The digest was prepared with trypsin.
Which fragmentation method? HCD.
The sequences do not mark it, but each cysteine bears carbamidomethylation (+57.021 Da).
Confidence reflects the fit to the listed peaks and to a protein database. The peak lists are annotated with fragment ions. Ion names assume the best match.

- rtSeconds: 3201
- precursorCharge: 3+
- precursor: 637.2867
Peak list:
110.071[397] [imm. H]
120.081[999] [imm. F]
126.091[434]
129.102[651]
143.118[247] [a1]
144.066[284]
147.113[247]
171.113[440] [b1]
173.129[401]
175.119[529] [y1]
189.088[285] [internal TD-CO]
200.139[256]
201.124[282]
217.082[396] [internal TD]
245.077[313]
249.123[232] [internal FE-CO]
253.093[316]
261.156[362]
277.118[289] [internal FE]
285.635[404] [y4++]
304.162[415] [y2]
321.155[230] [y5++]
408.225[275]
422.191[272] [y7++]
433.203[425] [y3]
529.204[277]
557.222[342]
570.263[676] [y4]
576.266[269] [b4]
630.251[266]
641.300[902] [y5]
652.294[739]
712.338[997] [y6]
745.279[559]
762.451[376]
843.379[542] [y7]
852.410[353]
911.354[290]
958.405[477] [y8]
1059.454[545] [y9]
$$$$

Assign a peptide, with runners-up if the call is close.
[Acetyl]-KFEEFQTDMAAHEER - 0.99

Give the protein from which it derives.
Spectrin alpha chain, non-erythrocytic 1 (SPTAN1, Q13813), residues 190 to 204.

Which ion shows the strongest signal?
Identity of m/z 120.081: imm. F - the immonium ion of phenylalanine.